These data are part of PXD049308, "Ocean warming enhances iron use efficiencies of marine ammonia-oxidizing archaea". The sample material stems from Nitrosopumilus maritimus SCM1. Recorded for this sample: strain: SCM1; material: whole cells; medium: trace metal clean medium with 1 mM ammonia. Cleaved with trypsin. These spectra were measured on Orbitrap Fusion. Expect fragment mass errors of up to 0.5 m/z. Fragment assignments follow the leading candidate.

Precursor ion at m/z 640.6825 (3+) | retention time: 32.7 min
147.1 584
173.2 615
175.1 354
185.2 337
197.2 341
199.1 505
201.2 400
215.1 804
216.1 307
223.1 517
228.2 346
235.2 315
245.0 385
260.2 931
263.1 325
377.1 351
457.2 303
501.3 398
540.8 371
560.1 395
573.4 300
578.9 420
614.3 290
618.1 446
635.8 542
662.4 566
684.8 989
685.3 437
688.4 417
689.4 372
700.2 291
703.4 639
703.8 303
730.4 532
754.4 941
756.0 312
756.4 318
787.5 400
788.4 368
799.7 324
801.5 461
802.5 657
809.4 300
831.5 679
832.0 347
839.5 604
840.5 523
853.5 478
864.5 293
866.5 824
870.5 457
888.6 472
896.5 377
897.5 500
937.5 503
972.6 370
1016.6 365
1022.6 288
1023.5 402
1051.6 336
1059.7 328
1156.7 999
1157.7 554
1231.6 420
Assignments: 147.1 is y1 | 215.1 is a2 | 260.2 is y2 | 560.1 is b10^2+ or y15^3+ | 578.9 is y11^2+ | 700.2 is y13-17^2+ | 703.4 is y6 | 802.5 is y7 | 839.5 is y15^2+ | 896.5 is y16^2+ | 972.6 is y9 | 1059.7 is y10 | 1156.7 is y11 | 1157.7 is y11 isotope
Proposed sequence: KNFDMKPSGIVSQLDLK
Chance of being right: 0.99
Formula: C85H142N22O26S
Calculated mass: 1919.0186 Da
Precursor error: +3.7 ppm
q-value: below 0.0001
Protein: Methionine adenosyltransferase (Nmar_0085, A9A124)
Residues: 335-351
Order not shown by the fragments: F3-K6, G9-I10, S12-D15